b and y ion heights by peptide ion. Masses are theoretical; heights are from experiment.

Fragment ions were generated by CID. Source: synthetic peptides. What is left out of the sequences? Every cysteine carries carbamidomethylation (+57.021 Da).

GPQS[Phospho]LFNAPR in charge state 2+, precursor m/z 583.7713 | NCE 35
175.119 5 y1
272.172 69 y2
283.140 6 b3
343.209 50 y3
457.252 70 y4
506.734 8 y8++
555.261 31 y9++
563.223 4 b5
604.320 100 y5
710.291 9 b6
717.404 16 y6
824.334 10 b7
884.403 19 y7
895.371 14 b8
992.424 2 b9
1012.461 2 y8

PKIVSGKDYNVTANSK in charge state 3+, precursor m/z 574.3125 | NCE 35
226.155 17 b2
339.239 13 b3
348.188 2 y3
355.732 2 b7++
413.245 3 b8++
419.225 4 y4
438.307 8 b4
494.777 5 b9++
506.241 1 y9++
520.273 22 y5
525.340 4 b5
551.798 10 b10++
582.361 1 b6
598.799 5 y11++
601.332 16 b11++
619.341 10 y6
642.315 40 y12++
651.856 3 b12++
687.375 3 b13++
691.849 43 y13++
710.456 2 b7
733.384 8 y7
744.396 3 b14++
748.391 100 y14++
787.912 4 b15++
812.439 12 y15++
825.483 1 b8
896.447 5 y8
1011.474 4 y9

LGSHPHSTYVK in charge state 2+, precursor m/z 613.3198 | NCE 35
246.181 4 y2
367.695 12 y6++
395.204 23 b4
409.245 4 y3
416.222 2 y7++
484.751 19 y8++
490.733 15 b9++
492.257 4 b5
510.292 5 y4
528.267 14 y9++
540.267 16 b10++
556.778 16 y10++
597.324 12 y5
629.315 5 b6
716.347 4 b7
734.383 9 y6
817.395 3 b8
831.436 100 y7
968.495 2 y8
980.458 11 b9
1079.527 26 b10

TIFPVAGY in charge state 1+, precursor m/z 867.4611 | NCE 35
310.140 3 y3
362.207 1 b3
459.260 2 b4
506.261 100 y5
558.329 9 b5
629.366 44 b6
653.329 78 y6
686.387 22 b7

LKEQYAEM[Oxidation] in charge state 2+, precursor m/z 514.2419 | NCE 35
166.053 39 y1
242.186 36 b2
295.096 38 y2
366.133 73 y3
367.198 11 b6++
371.229 17 b3
431.719 11 b7++
457.700 9 y7++
499.287 68 b4
529.196 72 y4
657.255 11 y5
662.351 74 b5
733.388 66 b6
786.297 72 y6
862.430 100 b7
914.392 9 y7

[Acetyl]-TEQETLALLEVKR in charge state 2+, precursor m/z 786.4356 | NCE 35
273.108 1 b2
303.214 8 y2
401.167 6 b3
402.282 21 y3
471.311 3 y8++
521.835 3 y9++
530.209 21 b4
531.325 42 y4
586.356 9 y10++
631.257 20 b5
644.409 64 y5
650.385 16 y11++
699.380 2 b12++
714.906 24 y12++
744.341 17 b6
757.493 74 y6
815.378 52 b7
828.530 100 y7
928.462 19 b8
941.614 45 y8
1041.546 9 b9
1042.662 63 y9
1170.589 2 b10
1171.704 24 y10
1269.657 2 b11
1299.763 5 y11

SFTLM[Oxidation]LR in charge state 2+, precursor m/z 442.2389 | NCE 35
175.119 6 y1
235.108 35 b2
274.665 1 y4++
288.203 10 y2
325.189 9 y5++
336.155 11 b3
398.723 5 y6++
435.238 15 y3
449.239 1 b4
548.323 20 y4
596.275 4 b5
649.370 100 y5
709.359 3 b6

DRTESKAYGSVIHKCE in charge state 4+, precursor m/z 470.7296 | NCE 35
136.571 2 b2++
148.060 5 y1
229.448 1 y5+++
239.789 1 b6+++
251.616 2 b4++
272.135 4 b2
287.126 18 y4++
291.481 2 y7+++
308.091 9 y2
310.488 2 y8+++
343.668 12 y5++
359.180 4 b6++
364.843 2 y9+++
365.840 3 b10+++
373.183 4 b3
388.522 6 y10+++
393.202 4 y6++
394.698 14 b7++
431.220 17 y11+++
436.186 18 y3
460.231 100 y12+++
465.229 9 y8++
476.230 3 b8++
482.244 4 b13+++
502.226 60 b4
503.245 17 y13+++
504.741 6 b9++
524.943 10 b14+++
536.928 4 y14+++
546.761 52 y9++
548.257 12 b10++
573.245 58 y4
578.286 19 b15+++
582.279 82 y10++
589.258 57 b5
597.791 26 b11++
646.327 2 y11++
654.333 6 b12++
686.329 11 y5
689.843 2 y12++
717.353 15 b6
722.863 5 b13++
785.397 3 y6
786.910 3 b14++
788.390 1 b7
929.451 2 y8

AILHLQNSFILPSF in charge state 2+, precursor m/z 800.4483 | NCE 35
253.118 3 y2
350.171 58 y3
463.255 27 y4
569.324 2 b10++
576.339 3 y5
625.866 3 b11++
674.393 4 b12++
676.414 3 b6
708.388 2 y12++
717.909 6 b13++
723.408 2 y6
790.457 2 b7
877.489 2 b8
924.483 2 y8
1024.557 8 b9
1137.641 40 b10
1250.726 100 b11

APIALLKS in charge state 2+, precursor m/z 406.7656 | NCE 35
169.097 16 b2
234.145 9 y2
282.181 16 b3
322.721 16 y6++
347.229 13 y3
353.218 13 b4
354.244 82 b7++
371.247 100 y7++
460.313 22 y4
466.302 16 b5
531.350 51 y5
579.386 59 b6
644.434 40 y6
707.481 24 b7
741.487 4 y7

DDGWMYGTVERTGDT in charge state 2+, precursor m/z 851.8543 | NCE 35
288.083 1 b3
393.162 10 y4
468.225 1 y9++
474.162 18 b4
549.263 35 y5
605.202 25 b5
615.277 2 y11++
655.777 4 b11++
678.305 58 y6
706.301 11 b12++
708.317 16 y12++
734.812 16 b13++
736.827 26 y13++
768.266 48 b6
777.374 37 y7
792.325 96 b14++
794.341 9 y14++
825.287 18 b7
878.421 23 y8
926.335 12 b8
935.443 100 y9
1025.403 16 b9
1098.506 85 y10
1154.446 16 b10
1229.547 56 y11
1310.547 42 b11
1411.595 13 b12
1415.626 1 y12
1468.616 4 b13

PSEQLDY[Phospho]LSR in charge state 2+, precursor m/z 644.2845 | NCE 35
185.092 4 b2
262.151 22 y2
314.135 12 b3
367.149 2 y5++
375.235 38 y3
423.691 25 y6++
442.193 35 b4
487.721 10 y7++
552.242 8 y8++
555.277 21 b5
595.758 20 y9++
618.265 87 y4
670.304 36 b6
733.292 100 y5
846.376 95 y6
913.334 7 b7
974.434 6 y7
1026.418 12 b8
1103.477 18 y8
1113.450 6 b9
1190.509 25 y9

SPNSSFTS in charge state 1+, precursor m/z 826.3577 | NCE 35
299.135 37 b3
354.166 2 y3
386.167 30 b4
473.199 37 b5
528.230 7 y5
620.267 95 b6
642.273 23 y6
721.315 100 b7
739.326 12 y7

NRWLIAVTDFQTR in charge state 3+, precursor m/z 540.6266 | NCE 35
175.119 9 y1
229.119 2 b3++
271.151 5 b2
276.167 14 y2
285.661 3 b4++
342.203 10 b5++
377.722 28 b6++
384.188 31 y6++
404.225 16 y3
427.256 100 b7++
433.722 14 y7++
457.231 10 b3
469.241 32 y8++
477.780 78 b8++
525.783 23 y9++
535.293 13 b9++
551.294 39 y4
570.315 11 b4
582.325 2 y10++
608.827 20 b10++
666.321 47 y5
672.857 14 b11++
675.364 2 y11++
683.399 24 b5
723.380 15 b12++
753.415 4 y12++
754.436 30 b6
767.368 59 y6
853.504 17 b7
866.437 11 y7
937.474 5 y8
954.552 2 b8
1069.579 1 b9